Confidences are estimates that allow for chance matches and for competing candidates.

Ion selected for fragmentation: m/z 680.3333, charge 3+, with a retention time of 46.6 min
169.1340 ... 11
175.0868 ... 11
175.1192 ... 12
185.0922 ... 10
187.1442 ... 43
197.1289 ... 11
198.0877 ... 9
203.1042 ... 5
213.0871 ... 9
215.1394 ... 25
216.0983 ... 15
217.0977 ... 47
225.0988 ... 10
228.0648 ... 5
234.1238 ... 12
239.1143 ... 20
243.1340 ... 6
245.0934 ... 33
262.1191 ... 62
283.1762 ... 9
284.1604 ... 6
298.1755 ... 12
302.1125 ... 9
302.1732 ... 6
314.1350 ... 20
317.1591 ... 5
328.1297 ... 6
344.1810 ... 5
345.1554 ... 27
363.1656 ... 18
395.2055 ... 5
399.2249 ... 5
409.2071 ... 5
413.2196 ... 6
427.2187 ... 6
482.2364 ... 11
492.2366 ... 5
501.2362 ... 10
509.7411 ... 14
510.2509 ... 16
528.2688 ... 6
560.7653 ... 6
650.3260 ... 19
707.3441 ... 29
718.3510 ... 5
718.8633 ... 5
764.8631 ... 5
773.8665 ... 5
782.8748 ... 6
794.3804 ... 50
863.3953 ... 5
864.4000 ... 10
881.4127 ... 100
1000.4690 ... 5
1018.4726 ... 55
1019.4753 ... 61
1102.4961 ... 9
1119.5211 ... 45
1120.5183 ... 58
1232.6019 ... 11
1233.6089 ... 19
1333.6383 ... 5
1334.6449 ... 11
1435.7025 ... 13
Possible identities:
1. FNTLETTLTHSSGPASYGR, probability 99%
Matched intensity: 73% | Backbone bonds with an ion: 12 of 18 | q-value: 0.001
Explained peaks: 175.1192 -> y(1)+ | 395.2055 -> y(3)+ | 482.2364 -> y(4)+ | 650.3260 -> y(6)+ | 707.3441 -> y(7)+ | 794.3804 -> y(8)+ | 881.4127 -> y(9)+ | 1018.4726 -> y(10)+ | 509.7411 -> y(10)++ | 1119.5211 -> y(11)+ | 1232.6019 -> y(12)+ | 262.1191 -> b(2)+ | 363.1656 -> b(3)+ | 863.3953 -> y(9)-H2O+ | 1000.4690 -> y(10)-H2O+ | 1102.4961 -> y(11)-NH3+ | 773.8665 -> y(15)-NH3++ | 245.0934 -> b(2)-NH3+ | 345.1554 -> b(3)-H2O+ | 234.1238 -> a(2)+ | 185.0922 -> internal TT-H2O | 187.1442 -> internal TL-CO | 197.1289 -> internal TL-H2O | 198.0877 -> internal NT-H2O | 203.1042 -> internal TT | 215.1394 -> internal TL | 216.0983 -> internal NT | 225.0988 -> internal HS | 239.1143 -> internal TH | 243.1340 -> internal LE | 344.1810 -> internal TLE | 1019.4753 -> y(10)+ 13C | 1120.5183 -> y(11)+ 13C

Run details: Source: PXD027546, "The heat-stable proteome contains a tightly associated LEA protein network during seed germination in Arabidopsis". Species sampled: Arabidopsis thaliana. Sample details: strain: Col-0; genotype: wild type; extract: heat-stable protein fraction. The protease used was trypsin. The instrument in this experiment was Q Exactive HF; ions were fragmented by HCD.